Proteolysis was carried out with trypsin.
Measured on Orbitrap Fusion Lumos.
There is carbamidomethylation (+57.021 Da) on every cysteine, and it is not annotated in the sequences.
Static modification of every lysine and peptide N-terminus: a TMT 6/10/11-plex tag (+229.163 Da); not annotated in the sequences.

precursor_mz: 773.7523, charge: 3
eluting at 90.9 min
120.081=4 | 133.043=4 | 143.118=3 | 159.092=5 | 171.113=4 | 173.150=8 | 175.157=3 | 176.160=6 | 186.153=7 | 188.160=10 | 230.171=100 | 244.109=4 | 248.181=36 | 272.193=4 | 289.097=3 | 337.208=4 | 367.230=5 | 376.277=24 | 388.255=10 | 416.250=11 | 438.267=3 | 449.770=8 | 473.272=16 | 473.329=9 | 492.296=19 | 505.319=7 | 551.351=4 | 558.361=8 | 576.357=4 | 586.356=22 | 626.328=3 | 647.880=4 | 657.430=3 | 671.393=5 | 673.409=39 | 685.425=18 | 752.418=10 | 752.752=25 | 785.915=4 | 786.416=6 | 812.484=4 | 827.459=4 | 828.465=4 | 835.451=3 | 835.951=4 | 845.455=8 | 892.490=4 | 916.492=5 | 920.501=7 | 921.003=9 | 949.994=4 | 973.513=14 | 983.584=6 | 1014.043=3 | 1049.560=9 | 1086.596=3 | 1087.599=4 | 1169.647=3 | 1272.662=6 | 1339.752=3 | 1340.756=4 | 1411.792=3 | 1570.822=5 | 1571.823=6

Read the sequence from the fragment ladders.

The precursor ion at m/z 773.7523 carries charge 3+, so its neutral mass is 2318.235 Da.

With water plus a proton (19.018) as the starting point, the y ladder from the C-terminus reads:
y1 376.277: +357.259 = K(+229.16)
y2 505.319: +129.042 = E
y3 576.357: +71.038 = A
y4 673.409: +97.052 = P
Whole peptide (MH+) minus the last y ion: 1645.83 = residues left unassigned

b series, N-terminal residue first, counted from a proton (1.007):
b1 416.250: +415.243 = W with the terminal +229.16
b2 473.272: +57.022 = G
b3 586.356: +113.084 = L/I
b4 685.425: +99.069 = V
b5 845.455: +160.030 = C(+57.02)
b6 916.492: +71.037 = A
b7 973.513: +57.021 = G
b8 1086.596: +113.083 = L/I
b(n) 1272.662: +186.066 = a gap that may be W, or A + D, or E + G (this step gives no order)

The complement of y 673.409 lies 374.18 from b 1272.662: residues left unassigned

That gives WGLVCAGL[186.066][374.18]PAEK; these steps do not settle the rest. L is written for L/I.

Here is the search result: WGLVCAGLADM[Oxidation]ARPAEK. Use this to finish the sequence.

- AD: calculated 186.064, observed 186.066
- M[Oxidation]AR: calculated 374.174, observed 374.18
The whole peptide comes to 2318.228 Da, against 2318.235 measured.

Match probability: 0.99
Peak identities: 230.171 [cleaved tag], 673.409 [y4], 752.752 [precursor-64^3+ 13C], 376.277 [y1], 586.356 [b3], 685.425 [b4], 473.272 [b2], 973.513 [b7], 416.250 [b1], 388.255 [a1], 752.418 [precursor-64^3+], 558.361 [a3], 845.455 [b5], 505.319 [y2], 1272.662 [b10], 1571.823 [y13-64 13C], 983.584 [y7-64], 1570.822 [y13-64], 916.492 [b6], 159.092 [imm(W)], 576.357 [y3], 1340.756 [y11-64 13C], 1087.599 [b8 13C], 133.043 [imm(C(cam))], 812.484 [y5-17], 337.208 [y4^2+], 657.430 [a4], 289.097 [internal-CAG], 1169.647 [y9-64], 1339.752 [y11-64], 1086.596 [b8]